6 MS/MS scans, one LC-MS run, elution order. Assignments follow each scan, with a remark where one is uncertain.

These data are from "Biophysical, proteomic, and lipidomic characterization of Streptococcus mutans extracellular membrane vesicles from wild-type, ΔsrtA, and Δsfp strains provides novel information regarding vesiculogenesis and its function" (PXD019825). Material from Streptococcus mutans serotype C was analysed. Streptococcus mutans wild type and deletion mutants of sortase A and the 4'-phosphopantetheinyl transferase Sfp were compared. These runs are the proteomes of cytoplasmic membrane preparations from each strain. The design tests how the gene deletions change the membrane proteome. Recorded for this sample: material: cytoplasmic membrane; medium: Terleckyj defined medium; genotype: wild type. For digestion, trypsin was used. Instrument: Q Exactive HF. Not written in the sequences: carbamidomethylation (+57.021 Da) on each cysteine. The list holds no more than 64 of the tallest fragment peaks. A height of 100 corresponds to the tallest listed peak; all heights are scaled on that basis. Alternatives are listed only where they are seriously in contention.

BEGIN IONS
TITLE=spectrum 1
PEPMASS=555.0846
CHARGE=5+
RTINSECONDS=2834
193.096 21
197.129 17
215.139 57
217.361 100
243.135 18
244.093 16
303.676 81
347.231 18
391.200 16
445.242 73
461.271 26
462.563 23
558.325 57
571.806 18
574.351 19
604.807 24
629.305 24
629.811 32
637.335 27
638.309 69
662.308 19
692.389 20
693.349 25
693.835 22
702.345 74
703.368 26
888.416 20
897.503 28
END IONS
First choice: not identified
Measured neutral mass: 2770.387 Da

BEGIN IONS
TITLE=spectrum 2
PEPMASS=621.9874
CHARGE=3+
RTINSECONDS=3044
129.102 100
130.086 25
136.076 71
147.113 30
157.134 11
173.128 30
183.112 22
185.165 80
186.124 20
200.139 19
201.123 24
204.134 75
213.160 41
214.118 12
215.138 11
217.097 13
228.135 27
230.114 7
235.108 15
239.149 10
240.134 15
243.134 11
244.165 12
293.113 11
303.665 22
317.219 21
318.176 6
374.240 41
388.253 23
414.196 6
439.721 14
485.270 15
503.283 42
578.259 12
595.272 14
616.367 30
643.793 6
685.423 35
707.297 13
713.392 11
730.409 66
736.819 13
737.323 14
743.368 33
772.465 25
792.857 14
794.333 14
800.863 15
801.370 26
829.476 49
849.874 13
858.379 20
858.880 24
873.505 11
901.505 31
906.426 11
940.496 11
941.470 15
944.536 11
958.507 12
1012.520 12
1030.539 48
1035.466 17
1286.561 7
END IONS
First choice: VTQKNGNYEVNIEGLGK as its M+1 isotope
Est. probability: 0.90
Measured neutral mass: 1862.940 Da (M+1 peak)
Annotation: y1 147.113; y2 204.134; y3 317.219; y4 374.240; y5 503.283; y6 616.367; y7 730.409; y8 829.476; b2 201.123; y1-H2O 129.102; y1-NH3 130.086; y2-H2O 186.124; y5-H2O 485.270; b2-H2O 183.112; a2 173.128; int(GLG) 228.135; int(NIEG) 414.196; imm. Y 136.076
Probably mixed in: VLEESPSIAIGK (2+, m/z 621.85): b2 213.160; y4 388.253; y7 685.423; y9 901.505; y10 1030.539

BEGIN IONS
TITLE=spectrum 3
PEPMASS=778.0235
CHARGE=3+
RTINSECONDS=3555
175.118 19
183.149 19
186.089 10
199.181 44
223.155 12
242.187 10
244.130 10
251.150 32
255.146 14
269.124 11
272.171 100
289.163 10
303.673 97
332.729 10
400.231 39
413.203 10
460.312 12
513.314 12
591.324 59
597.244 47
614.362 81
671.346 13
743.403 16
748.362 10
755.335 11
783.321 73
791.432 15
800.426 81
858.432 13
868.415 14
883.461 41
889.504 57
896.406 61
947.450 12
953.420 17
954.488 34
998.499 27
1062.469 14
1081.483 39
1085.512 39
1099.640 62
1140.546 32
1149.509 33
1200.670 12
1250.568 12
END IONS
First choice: unassigned
Measured neutral mass: 2331.049 Da

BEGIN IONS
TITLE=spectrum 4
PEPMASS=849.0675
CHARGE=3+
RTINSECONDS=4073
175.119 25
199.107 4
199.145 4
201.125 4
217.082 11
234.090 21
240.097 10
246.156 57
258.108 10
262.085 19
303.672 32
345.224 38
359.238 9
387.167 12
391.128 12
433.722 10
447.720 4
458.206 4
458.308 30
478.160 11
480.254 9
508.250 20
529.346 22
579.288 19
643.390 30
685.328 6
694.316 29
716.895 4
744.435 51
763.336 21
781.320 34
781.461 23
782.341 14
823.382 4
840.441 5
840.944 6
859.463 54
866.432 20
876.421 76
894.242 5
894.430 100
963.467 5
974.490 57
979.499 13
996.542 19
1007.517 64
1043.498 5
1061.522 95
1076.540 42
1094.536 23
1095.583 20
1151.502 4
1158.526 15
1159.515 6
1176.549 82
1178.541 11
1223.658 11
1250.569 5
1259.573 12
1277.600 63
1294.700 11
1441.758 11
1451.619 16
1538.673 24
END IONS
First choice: unassigned
Measured neutral mass: 2544.181 Da

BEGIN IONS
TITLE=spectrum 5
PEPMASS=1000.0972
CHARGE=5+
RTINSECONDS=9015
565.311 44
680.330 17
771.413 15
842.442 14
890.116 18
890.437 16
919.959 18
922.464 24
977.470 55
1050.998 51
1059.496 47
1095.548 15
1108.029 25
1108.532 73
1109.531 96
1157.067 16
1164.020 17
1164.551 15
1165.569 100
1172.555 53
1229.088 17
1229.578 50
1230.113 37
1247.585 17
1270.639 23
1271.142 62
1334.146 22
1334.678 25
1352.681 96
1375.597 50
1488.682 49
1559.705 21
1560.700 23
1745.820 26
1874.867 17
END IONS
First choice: no confident match
Measured neutral mass: 4995.450 Da

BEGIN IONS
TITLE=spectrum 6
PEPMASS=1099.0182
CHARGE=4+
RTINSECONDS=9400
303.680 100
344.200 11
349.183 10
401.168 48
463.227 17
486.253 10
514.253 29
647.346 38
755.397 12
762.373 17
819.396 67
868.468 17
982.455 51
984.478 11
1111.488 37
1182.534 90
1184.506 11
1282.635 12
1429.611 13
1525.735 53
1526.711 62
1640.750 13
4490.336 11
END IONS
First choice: no confident match
Measured neutral mass: 4392.044 Da